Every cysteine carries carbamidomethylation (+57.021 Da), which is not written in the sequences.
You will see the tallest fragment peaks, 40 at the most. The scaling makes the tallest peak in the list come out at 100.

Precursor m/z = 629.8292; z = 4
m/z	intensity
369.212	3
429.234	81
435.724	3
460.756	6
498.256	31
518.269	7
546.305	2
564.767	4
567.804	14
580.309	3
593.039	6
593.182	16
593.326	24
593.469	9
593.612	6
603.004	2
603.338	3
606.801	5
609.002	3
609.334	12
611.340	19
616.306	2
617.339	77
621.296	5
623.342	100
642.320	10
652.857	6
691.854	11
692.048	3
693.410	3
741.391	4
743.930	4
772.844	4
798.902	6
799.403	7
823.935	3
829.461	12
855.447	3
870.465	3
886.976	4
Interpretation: HGRQNTLLDVVAINDSGGVKQASH - 0.90
Elemental formula: C105H174N36O36
Calculated mass: 2515.2891 Da
Backbone bonds with an ion: 7 of 23
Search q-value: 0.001
Source protein: Glyceraldehyde-3-phosphate dehydrogenase A, chloroplastic (GAPA, P50362)
Protein's organism: Chlamydomonas reinhardtii
Measured neutral mass: 2515.288 Da
Residues the ladder does not order: H1-L7, I13-D15, S16-H24
Assigned peaks:
m/z 435.724: y9++
m/z 606.801: y12++
m/z 642.320: y13++
m/z 691.854: y14++
m/z 741.391: y15++
m/z 798.902: y16++
m/z 855.447: y17++
m/z 460.756: b8++
m/z 518.269: b9++
m/z 567.804: b10++
m/z 617.339: b11++
m/z 652.857: b12++
m/z 823.935: b15++
m/z 799.403: y16++ iso1

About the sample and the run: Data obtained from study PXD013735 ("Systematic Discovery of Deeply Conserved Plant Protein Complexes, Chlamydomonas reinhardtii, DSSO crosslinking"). Material from Chlamydomonas reinhardtii was analysed. Co-fractionation and crosslinking mass spectrometry to discover conserved protein complexes in Chlamydomonas reinhardtii. A native cell extract was separated by size exclusion chromatography. Each fraction was crosslinked with DSSO and digested with trypsin or chymotrypsin, and each digest was run twice. The sample: run type: fraction series; strain: UTEX 90; material: whole-cell native extract; treatment: DSSO crosslinking (0.5 mM, 1 hour); extract: size exclusion chromatography fraction of native extract; fraction: SEC fraction 15. Protease: chymotrypsin. For these measurements the instrument was Orbitrap Fusion Lumos and fragmentation was done by CID.